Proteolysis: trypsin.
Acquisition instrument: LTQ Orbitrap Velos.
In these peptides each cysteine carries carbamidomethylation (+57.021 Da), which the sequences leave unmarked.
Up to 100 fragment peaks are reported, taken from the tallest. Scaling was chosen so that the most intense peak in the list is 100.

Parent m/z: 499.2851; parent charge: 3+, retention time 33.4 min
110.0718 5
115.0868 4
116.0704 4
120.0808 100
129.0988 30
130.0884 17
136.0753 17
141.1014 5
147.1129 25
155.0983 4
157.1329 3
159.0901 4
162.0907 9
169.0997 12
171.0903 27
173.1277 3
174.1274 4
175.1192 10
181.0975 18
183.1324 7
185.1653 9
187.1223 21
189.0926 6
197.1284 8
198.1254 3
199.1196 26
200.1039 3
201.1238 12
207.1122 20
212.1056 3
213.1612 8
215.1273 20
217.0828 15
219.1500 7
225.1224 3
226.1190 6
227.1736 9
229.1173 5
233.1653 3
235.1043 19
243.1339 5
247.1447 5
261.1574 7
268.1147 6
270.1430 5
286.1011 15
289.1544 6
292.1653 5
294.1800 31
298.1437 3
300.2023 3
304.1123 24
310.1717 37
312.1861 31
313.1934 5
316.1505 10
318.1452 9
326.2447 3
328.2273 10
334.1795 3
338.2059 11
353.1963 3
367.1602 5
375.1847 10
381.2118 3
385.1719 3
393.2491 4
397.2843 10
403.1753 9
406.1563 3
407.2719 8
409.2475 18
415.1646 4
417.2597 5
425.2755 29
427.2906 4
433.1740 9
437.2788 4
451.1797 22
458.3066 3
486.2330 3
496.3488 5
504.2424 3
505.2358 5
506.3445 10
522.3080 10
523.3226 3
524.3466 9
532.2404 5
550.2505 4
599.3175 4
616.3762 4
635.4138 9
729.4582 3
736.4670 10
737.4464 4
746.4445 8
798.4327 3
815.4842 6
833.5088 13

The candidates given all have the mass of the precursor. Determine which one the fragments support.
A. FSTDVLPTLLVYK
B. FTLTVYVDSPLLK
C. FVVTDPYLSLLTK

Option A: FSTDVLPTLLVYK. Matched b and y ions per candidate: 10 for A, 1 for B and 2 for C.

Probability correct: 99%
Annotation: 120.0808 -> immonium F, 130.0884 -> y1-NH3, 136.0753 -> immonium Y, 147.1129 -> y1, 207.1122 -> a2, 235.1043 -> b2, 286.1011 -> internal STD-H2O, 292.1653 -> y2-H2O, 304.1123 -> internal STD, 310.1717 -> y2, 316.1505 -> internal TDV, 318.1452 -> b3-H2O, 326.2447 -> internal LLV, 409.2475 -> y3, 417.2597 -> y7++, 425.2755 -> internal LPTL, 427.2906 -> internal TLLV, 433.1740 -> b4-H2O, 451.1797 -> b4, 524.3466 -> internal PTLLV, 532.2404 -> b5-H2O, 550.2505 -> b5, 635.4138 -> y5, 736.4670 -> y6, 833.5088 -> y7